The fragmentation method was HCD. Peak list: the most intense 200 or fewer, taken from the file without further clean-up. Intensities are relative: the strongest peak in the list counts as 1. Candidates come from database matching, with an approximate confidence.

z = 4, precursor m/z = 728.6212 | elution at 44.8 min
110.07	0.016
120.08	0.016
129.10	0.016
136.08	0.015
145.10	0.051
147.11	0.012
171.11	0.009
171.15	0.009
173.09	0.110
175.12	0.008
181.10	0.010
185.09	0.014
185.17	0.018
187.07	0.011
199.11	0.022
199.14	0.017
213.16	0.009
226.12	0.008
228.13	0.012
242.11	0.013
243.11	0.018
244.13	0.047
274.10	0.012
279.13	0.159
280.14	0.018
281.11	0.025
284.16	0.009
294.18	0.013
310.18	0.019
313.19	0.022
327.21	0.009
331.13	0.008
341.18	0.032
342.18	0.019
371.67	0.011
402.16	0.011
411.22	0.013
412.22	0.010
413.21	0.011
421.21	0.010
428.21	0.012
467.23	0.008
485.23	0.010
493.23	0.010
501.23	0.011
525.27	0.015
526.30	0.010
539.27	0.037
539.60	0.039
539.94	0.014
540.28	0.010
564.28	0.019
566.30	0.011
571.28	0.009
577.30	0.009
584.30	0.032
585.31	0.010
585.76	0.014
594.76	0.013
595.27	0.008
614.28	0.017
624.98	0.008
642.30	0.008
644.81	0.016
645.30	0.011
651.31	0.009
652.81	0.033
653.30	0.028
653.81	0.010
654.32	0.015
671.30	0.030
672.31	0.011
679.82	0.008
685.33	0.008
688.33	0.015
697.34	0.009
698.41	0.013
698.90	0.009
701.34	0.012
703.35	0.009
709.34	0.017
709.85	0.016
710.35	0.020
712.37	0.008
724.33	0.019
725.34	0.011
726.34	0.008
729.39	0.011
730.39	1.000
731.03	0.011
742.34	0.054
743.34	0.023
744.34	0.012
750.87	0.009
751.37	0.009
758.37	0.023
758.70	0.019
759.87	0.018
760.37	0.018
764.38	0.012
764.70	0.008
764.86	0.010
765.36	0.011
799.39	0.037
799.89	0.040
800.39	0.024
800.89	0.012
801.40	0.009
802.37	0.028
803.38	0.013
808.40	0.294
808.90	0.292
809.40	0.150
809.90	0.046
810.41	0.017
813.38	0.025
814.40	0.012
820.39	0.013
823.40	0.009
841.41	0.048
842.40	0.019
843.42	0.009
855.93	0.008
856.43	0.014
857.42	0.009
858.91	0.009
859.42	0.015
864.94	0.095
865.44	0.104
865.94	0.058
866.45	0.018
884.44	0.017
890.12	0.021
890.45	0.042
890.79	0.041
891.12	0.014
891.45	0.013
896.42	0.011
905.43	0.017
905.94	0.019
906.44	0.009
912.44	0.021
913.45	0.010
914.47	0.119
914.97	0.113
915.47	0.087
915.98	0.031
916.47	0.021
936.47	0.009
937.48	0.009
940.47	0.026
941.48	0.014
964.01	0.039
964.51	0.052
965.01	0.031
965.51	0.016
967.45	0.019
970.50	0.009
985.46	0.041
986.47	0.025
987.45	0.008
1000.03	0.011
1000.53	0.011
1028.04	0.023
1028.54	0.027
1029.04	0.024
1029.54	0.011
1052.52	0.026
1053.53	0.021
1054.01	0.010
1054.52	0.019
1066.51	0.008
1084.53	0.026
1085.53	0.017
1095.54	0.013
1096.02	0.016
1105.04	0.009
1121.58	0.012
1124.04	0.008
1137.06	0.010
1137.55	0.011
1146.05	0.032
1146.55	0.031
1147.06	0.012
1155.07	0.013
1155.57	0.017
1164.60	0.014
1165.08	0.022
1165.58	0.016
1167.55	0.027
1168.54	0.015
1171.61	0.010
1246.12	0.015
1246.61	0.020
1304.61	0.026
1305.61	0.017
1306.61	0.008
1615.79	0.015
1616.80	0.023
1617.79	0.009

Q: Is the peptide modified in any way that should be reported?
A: Nope.

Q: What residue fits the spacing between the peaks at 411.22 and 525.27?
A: Gap: 114.05 | Match: asparagine (N) | Residue mass: 114.04

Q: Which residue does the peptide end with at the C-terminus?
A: Lysine, K.

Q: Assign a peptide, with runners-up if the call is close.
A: TAAPSGVSGEGAVVLPTIHDHINYNTYK (99%)

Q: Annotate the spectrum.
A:
147.11  y1
310.18  y2
411.22  y3
525.27  y4
688.33  y5
802.37  y6
1052.52  y8
1167.55  y9
1304.61  y10
652.81  y10(2+)
709.34  y11(2+)
759.87  y12(2+)
1615.79  y13
808.40  y13(2+)
539.27  y13(3+)
864.94  y14(2+)
914.47  y15(2+)
964.01  y16(2+)
1028.04  y18(2+)
890.12  y25(3+)
937.48  y27(3+)
173.09  b2
244.13  b3
341.18  b4
428.21  b5
584.30  b7
985.46  b12
1084.53  b13
129.10  y1-H2O
671.30  y5-NH3
750.87  y12-H2O(2+)
799.39  y13-H2O(2+)
799.89  y13-NH3(2+)
855.93  y14-H2O(2+)
856.43  y14-NH3(2+)
226.12  b3-H2O
467.23  b6-H2O
566.30  b7-H2O
710.35  b9-H2O
896.42  b11-H2O
967.45  b12-H2O
1066.51  b13-H2O
145.10  a2
313.19  a4
171.11  internal AV
171.15  internal VV-CO
181.10  internal PT-H2O
185.09  internal PS
185.17  internal VL-CO
187.07  internal GE
199.11  internal PT
199.14  internal VV
213.16  internal VL
228.13  internal IN
242.11  internal PSG
274.10  internal SGE
327.21  internal GAVV
331.13  internal SGEG
564.28  internal PTIHD
701.34  internal PTIHDH
110.07  immonium H
136.08  immonium Y
539.60  y13(3+) M+1
539.94  y13(3+) M+2
540.28  y13(3+) M+3
585.31  b7 M+1
653.30  y10(2+) M+1
653.81  y10(2+) M+2
654.32  y10(2+) M+3
672.31  y5-NH3 M+1
751.37  y12-H2O(2+) M+1
760.37  y12(2+) M+1
800.39  y13-NH3(2+) M+1
800.89  y13-NH3(2+) M+2
801.40  y13-NH3(2+) M+3
803.38  y6 M+1
808.90  y13(2+) M+1
809.40  y13(2+) M+2
809.90  y13(2+) M+3
865.44  y14(2+) M+1
865.94  y14(2+) M+2
866.45  y14(2+) M+3
890.45  y25(3+) M+1
890.79  y25(3+) M+2
891.12  y25(3+) M+3
914.97  y15(2+) M+1
915.47  y15(2+) M+2
915.98  y15(2+) M+3
964.51  y16(2+) M+1
965.01  y16(2+) M+2
965.51  y16(2+) M+3
986.47  b12 M+1
1028.54  y18(2+) M+1
1029.04  y18(2+) M+2
1029.54  y18(2+) M+3
1053.53  y8 M+1
1085.53  b13 M+1
1168.54  y9 M+1
1305.61  y10 M+1
1306.61  y10 M+2
1616.80  y13 M+1
1617.79  y13 M+2